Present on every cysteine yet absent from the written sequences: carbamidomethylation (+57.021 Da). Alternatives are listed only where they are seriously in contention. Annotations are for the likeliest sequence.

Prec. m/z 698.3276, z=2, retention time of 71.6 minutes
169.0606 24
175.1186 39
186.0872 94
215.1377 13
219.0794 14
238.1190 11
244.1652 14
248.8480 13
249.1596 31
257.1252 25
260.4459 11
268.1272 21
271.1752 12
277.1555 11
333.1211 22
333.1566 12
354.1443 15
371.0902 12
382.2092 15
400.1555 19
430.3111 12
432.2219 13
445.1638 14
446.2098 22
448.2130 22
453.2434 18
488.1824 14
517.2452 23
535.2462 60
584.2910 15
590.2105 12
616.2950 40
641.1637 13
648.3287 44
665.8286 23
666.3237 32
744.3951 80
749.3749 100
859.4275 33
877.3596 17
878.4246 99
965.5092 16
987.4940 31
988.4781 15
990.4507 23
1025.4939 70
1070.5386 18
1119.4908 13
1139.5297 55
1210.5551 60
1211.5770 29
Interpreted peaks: 175.1186 -> y_1 +R; 448.2130 -> y_4 +SAD; 535.2462 -> y_5 +S; 648.3287 -> y_6 +L; 749.3749 -> y_7 +T; 878.4246 -> y_8 +E; 1025.4939 -> y_9 +F; 1139.5297 -> y_10 +N; 1210.5551 -> y_11 +A; 186.0872 -> b_2 +GQ; 257.1252 -> b_3 +A; 169.0606 -> b_2-17; 354.1443 -> b_4-17; 215.1377 -> TL internal; 333.1566 -> ANF internal
Rank 1: GQANFETLSSADR
Confidence in the match: very strong, 99%
Theoretical neutral mass: 1394.6426 Da
Mass error: -1.4 ppm
Backbone bonds with an ion: 9 of 12
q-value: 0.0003
Organism: Aquifex aeolicus
Precursor neutral mass: 1394.641 Da
Order taken from the database: G1-Q2, S10-D12

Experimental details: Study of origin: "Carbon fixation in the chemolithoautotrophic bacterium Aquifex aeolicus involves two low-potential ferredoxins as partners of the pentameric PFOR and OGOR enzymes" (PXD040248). Organism of origin: Aquifex aeolicus. The sample: strain: VF5; material: cells; medium: SME mineral medium with thiosulfate under H2/CO2; time: late exponential phase; extract: total protein extract (5% SDS), S-Trap digestion. Proteins were proteolysed with trypsin. Acquisition details: instrument Q Exactive, fragmentation HCD.